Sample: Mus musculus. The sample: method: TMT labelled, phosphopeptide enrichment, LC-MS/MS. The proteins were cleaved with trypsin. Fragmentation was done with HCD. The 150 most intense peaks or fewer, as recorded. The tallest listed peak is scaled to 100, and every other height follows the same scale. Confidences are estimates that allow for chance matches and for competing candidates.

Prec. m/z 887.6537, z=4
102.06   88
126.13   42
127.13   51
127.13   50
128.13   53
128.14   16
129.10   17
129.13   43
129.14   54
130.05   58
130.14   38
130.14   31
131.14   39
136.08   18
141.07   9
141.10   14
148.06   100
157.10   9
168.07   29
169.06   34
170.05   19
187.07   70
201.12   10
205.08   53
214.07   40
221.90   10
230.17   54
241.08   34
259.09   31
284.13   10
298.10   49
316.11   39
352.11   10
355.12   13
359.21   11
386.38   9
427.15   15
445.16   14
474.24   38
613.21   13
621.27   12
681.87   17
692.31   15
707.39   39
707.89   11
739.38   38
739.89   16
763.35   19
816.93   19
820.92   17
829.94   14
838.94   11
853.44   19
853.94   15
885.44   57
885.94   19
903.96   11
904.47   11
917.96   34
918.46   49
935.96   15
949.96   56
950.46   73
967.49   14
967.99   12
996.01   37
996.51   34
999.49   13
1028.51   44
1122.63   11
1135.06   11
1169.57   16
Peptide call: [TMT6plex]-EDM[Oxidation]AALEK[TMT6plex]DYEEVGVDSVEGEGEEEGEE - fairly high, 90%
Modifications: a TMT 6/10/11-plex tag on the N-terminus, oxidation on M3 and a TMT 6/10/11-plex tag on K8
Precursor error: +7.0 ppm
Backbone bonds with an ion: 13 of 27
Neutral mass: 3546.586 Da
Cleavage: one end was not made by the enzyme
What each peak is:
- imm. E, 102.06
- reporter, 126.13
- reporter, 127.13
- reporter, 127.13
- reporter, 128.13
- reporter, 128.14
- reporter, 129.13
- reporter, 129.14
- y1-H2O, 130.05
- reporter, 130.14
- reporter, 130.14
- reporter, 131.14
- imm. Y, 136.08
- y1, 148.06
- whole tag, 230.17
- y2-H2O, 259.09
- y3-H2O, 316.11
- b1, 359.21
- y4-H2O, 445.16
- b2, 474.24
- b3, 621.27
- b8²⁺, 681.87
- b4, 692.31
- b9²⁺, 739.38
- b9²⁺ iso1, 739.89
- b5, 763.35
- b10²⁺, 820.92
- b11²⁺, 885.44
- b11²⁺ iso1, 885.94
- b12²⁺, 949.96
- b12²⁺ iso1, 950.46
- b13²⁺, 999.49
- b16²⁺, 1135.06
- b17-H2O²⁺, 1169.57